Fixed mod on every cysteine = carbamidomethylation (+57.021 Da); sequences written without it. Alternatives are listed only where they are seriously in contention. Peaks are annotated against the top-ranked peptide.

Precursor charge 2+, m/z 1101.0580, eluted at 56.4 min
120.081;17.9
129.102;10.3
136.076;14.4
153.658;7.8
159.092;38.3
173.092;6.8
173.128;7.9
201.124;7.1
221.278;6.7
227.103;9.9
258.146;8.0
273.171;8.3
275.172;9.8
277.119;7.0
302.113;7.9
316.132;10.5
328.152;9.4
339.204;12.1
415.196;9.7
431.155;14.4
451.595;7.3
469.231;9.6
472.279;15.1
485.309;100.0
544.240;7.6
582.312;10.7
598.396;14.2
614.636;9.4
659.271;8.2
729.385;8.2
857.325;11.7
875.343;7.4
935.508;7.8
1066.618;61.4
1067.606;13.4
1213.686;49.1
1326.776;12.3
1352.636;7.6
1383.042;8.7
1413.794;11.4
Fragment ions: 120.081 (immonium F), 129.102 (y1-18), 159.092 (immonium W), 201.124 (a2), 227.103 (int PE), 258.146 (y2-17), 275.172 (y2), 302.113 (int DW), 316.132 (int WE), 339.204 (int PIQ), 415.196 (b3), 431.155 (int DWE), 469.231 (int PEEL), 485.309 (y4), 544.240 (b4), 582.312 (int PEELL), 598.396 (y5), 659.271 (b5), 857.325 (b7-18), 875.343 (b7), 1066.618 (y9), 1213.686 (y10), 1326.776 (y11), 1413.794 (y12)
Putative peptide: LDWEDESIFPEELLPIQK, probability 0.99
PTMs: none
Formula: C102H153N21O33
Theoretical neutral mass: 2200.0940 Da
Matched intensity: 76%
Bond coverage: 10 of 17
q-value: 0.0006
Protein match: Glycogen [starch] synthase isoform 1 (GSY1, P23337)
Protein positions: 61-78
Taxon: Saccharomyces cerevisiae
Residues the ladder does not order: L1-W3, P10-L13, P15-I16, Q17-K18

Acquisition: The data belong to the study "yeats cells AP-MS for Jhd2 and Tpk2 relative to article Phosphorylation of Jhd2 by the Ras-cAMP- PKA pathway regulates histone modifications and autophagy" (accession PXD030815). This sample is of Saccharomyces cerevisiae origin. Sample details: material: affinity-purified protein complexes from cell lysate; medium: YPD rich medium; time: grown to OD600 1.0; extract: anti-FLAG or IgG bead affinity purification, on-bead trypsin digest. Protease: trypsin. MS/MS on Q Exactive HF, fragmentation by HCD.